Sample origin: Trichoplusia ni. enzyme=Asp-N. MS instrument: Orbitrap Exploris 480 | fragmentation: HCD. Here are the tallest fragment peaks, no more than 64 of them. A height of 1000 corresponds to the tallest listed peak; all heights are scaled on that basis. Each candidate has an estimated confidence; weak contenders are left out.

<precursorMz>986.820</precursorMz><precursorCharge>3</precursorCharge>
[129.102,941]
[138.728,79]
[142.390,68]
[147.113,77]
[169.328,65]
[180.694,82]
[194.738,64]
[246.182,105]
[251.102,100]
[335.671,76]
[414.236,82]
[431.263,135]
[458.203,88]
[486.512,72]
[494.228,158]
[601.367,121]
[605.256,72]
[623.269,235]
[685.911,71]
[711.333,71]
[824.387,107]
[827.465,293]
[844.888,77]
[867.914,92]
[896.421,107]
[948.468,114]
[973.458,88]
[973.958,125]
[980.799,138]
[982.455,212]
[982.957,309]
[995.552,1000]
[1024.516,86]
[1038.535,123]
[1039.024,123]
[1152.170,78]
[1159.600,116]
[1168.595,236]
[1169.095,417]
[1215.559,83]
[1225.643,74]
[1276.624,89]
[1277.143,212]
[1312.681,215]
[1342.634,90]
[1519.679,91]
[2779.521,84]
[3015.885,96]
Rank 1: DYKSEPYKSESGFKSTEPAPEAVGQVK
Confidence in the match: 90%
Runners-up: -
Chemical formula: C131H200N32O46
Bonds covered: 12 of 26
Species: Trichoplusia ni
Neutral mass: 2957.438 Da
Residues whose order the peaks leave open: D1-K3, P6-Y7, K8-K14, T16-E17, P18-A19, P20-E21, A22-V23, G24-Q25
Matched peaks:
ion	m/z
y1-H2O	129.102
y1	147.113
y2	246.182
a2	251.102
y8++	414.236
y4	431.263
b4	494.228
y6	601.367
b5-H2O	605.256
b5	623.269
y8	827.465
b17-H2O++	973.458
b17-H2O++ 13C	973.958
b17++	982.455
b17++ 13C	982.957
y10	995.552
y20++	1038.535
y22-H2O++	1159.600
y22++	1168.595
y22++ 13C	1169.095
y12	1225.643
y24++	1276.624
y13	1312.681